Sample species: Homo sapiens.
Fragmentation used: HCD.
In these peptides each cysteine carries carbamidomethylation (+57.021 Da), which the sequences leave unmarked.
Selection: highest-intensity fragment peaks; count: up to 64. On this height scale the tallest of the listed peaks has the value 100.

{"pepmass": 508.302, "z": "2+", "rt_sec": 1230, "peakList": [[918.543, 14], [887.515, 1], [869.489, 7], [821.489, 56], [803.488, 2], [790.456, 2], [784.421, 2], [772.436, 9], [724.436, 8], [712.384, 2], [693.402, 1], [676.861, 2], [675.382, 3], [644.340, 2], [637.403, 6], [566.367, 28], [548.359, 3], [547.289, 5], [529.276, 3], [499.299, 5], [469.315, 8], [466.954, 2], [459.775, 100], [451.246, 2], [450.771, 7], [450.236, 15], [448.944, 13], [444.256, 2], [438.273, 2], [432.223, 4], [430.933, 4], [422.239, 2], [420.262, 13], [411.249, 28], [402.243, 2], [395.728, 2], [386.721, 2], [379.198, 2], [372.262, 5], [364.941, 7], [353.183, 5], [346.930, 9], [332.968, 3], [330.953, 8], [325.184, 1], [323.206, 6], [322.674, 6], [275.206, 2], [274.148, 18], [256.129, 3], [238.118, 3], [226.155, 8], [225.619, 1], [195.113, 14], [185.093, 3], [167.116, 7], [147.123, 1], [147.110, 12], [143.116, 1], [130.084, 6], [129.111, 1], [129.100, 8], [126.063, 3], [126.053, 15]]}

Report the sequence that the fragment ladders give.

The neutral mass calculated from the precursor m/z 508.302 and charge 2+ is 1014.589 Da.

Reading the y ions from the C-terminus, with water plus a proton (19.018) as the start:
y1 147.110: +128.092 = K
y2 275.206: +128.096 = K
y3 372.262: +97.056 = P
y4 469.315: +97.053 = P
y5 566.367: +97.052 = P
y6 637.403: +71.036 = A
y7 724.436: +87.033 = S
y8 821.489: +97.053 = P
y9 918.543: +97.054 = P
Remainder from the last y ion to MH+: 97.05 = P

b series, N-terminal residue first, counted from a proton (1.007):
b2 195.113: +194.106 = maybe P + P
b4 379.198: +184.085 = a gap consistent with P + S
b5 450.236: +71.038 = A
b6 547.289: +97.053 = P
b7 644.340: +97.051 = P
b9 869.489: +225.149 = a gap consistent with K + P
The gap from the last b ion to the whole peptide (MH+, less water) is 128.10, which corresponds to K

Result: PPPSAPPPKK, 1014.586 Da (calculated).

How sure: confident
Identified fragments:
| m/z | ion |
|---|---|
| 147.11 | y1 |
| 167.12 | a2 |
| 185.09 | internal-PS |
| 195.11 | b2 |
| 226.16 | internal-PK |
| 238.12 | internal-PSA-H2O |
| 256.13 | internal-PSA |
| 275.21 | y2 |
| 323.21 | internal-PPK |
| 353.18 | internal-PPSA |
| 372.26 | y3 |
| 379.20 | b4 |
| 402.24 | y8-H2O²⁺ |
| 411.25 | y8²⁺ |
| 420.26 | internal-PPPK |
| 422.24 | a5 |
| 432.22 | b5-H2O |
| 450.24 | b5 |
| 450.77 | y9-H2O²⁺ |
| 459.78 | y9²⁺ |
| 469.32 | y4 |
| 499.30 | p-H2O²⁺ |
| 529.28 | b6-H2O |
| 547.29 | b6 |
| 566.37 | y5 |
| 637.40 | y6 |
| 644.34 | b7 |
| 724.44 | y7 |
| 821.49 | y8 |
| 869.49 | b9 |
| 918.54 | y9 |